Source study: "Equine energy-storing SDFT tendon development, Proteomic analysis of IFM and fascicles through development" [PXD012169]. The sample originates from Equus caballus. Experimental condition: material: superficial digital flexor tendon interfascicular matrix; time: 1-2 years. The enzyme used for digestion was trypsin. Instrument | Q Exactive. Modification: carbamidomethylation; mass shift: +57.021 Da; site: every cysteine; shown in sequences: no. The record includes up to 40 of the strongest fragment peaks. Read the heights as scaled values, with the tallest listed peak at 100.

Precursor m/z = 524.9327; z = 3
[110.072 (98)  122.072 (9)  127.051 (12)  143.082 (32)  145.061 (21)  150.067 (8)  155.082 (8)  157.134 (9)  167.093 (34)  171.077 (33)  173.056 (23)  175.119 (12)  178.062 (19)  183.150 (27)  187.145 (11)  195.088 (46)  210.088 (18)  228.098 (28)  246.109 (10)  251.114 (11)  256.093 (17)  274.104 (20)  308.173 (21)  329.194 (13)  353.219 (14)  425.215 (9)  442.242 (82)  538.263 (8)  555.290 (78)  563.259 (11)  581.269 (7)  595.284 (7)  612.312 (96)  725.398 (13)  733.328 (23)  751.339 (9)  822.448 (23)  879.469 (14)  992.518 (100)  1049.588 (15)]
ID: DGTLGHP(+15.99)GPIGP(+15.99)P(+15.99)GPR 0.75
Observed mass: 1571.776 Da
Peak identities:
110.07: imm(H)
143.08: int P(+15.99)G-CO
145.06: a2
155.08: int GP
167.09: int GH-CO
171.08: int P(+15.99)G
173.06: b2
175.12: y1
195.09: int GH
246.11: a3
251.11: int HP(+15.99)
256.09: b3-H2O
274.10: b3
308.17: int LGH
329.19: y3
425.22: y4-NH3
442.24: y4
538.26: y5-NH3
555.29: y5
563.26: b6-H2O
581.27: b6
595.28: y6-NH3
612.31: y6
725.40: y7
733.33: b8-H2O
751.34: b8
822.45: y8
879.47: y9
992.52: y10